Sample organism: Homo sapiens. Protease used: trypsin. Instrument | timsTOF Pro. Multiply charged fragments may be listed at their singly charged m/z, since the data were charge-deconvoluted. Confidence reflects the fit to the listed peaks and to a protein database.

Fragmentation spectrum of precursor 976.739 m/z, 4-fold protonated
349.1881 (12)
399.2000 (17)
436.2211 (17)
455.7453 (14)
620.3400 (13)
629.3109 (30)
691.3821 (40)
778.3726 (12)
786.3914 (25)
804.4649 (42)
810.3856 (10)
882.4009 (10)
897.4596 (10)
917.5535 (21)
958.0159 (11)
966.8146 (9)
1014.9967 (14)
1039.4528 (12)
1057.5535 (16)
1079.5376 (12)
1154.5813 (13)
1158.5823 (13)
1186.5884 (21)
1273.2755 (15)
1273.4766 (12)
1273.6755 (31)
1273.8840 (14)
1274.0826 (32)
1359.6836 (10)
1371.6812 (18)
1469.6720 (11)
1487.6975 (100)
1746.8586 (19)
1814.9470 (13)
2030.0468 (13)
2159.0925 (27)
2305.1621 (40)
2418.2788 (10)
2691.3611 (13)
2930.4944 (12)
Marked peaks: [(349.1881, "y3"), (399.2000, "b7++"), (436.2211, "y4"), (455.7453, "b8++"), (620.3400, "y6"), (629.3109, "b11++"), (691.3821, "y7"), (804.4649, "y8"), (917.5535, "y9"), (958.0159, "y18++"), (1057.5535, "b9"), (1079.5376, "y20++"), (1186.5884, "b10"), (1359.6836, "y25++"), (1371.6812, "b12"), (1469.6720, "b13-NH3"), (1746.8586, "b15"), (2305.1621, "y21"), (2418.2788, "y22")]
Interpretation: YGVKPHDIFEANDLFENTN[Deamidated]HTQVQSTLLALASMAK
P(correct): 0.45
Other possibilities: YGVKPHDIFEANDLFENTNHTQ[Deamidated]VQSTLLALASMAK, probability 0.20; YGVKPHDIFEANDLFENTNHTQVQ[Deamidated]STLLALASMAK, probability 0.15; YGVKPHDIFEANDLFEN[Deamidated]TNHTQVQSTLLALASMAK, probability 0.10
The doubt is over which residue is modified.
Protein match: Calponin-1 (CNN1, P51911) | Protein positions: 98-132 | Species: Homo sapiens | Measured neutral mass: 3902.927 Da